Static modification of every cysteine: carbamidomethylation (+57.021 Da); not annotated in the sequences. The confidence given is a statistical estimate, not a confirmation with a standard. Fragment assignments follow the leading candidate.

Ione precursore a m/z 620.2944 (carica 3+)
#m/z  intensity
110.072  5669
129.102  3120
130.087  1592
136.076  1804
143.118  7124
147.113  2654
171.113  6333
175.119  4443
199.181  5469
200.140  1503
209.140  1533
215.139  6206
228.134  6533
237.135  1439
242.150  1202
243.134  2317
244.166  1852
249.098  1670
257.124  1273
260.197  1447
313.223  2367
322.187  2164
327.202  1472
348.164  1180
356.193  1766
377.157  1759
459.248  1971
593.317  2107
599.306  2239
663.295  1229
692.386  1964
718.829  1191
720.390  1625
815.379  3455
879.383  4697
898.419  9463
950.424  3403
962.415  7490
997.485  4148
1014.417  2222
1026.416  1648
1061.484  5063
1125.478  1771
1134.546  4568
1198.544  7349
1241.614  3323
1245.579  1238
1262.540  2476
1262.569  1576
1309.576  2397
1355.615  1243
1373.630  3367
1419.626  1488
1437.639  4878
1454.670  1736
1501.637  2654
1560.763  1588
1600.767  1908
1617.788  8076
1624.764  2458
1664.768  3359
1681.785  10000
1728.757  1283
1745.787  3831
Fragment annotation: 110.07 -> immonium H, 143.12 -> a(2), 171.11 -> b(2), 175.12 -> y(1), 200.14 -> a(3), 228.13 -> b(3), 322.19 -> y(2), 356.19 -> GGIQ internal, 459.25 -> y(3), 599.31 -> y(5)-64, 815.38 -> y(7)-64, 879.38 -> y(7), 962.42 -> y(8)-64, 1026.42 -> y(8), 1061.48 -> y(9)-64, 1125.48 -> y(9), 1198.54 -> y(10)-64, 1262.54 -> y(10), 1454.67 -> y(12)-64, 1501.64 -> y(12)-17, 1624.76 -> y(14)-64, 1681.79 -> y(15)-64, 1728.76 -> y(15)-17, 1745.79 -> y(15)
Putative IDs:
#1 IGGIQQHVM(ox)SEGM(ox)HFR (secure)
Calculated mass: 1857.8614 Da
Precursor error: -0.0 ppm
Matched intensity: 47%
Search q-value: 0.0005
Order taken from the database: I4-Q6, S10-M13

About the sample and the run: The study's record names Spodoptera frugiperda and Trichoplusia ni. The sample: strain: Sf21; material: cells; extract: tryptic peptides, high pH reversed-phase prefractionated; method: MaxQuant Andromeda peak list, HCD FTMS. Proteins were digested with trypsin. Peaks come from MaxQuant's processed lists, in which most multiply charged fragments are given as 1+.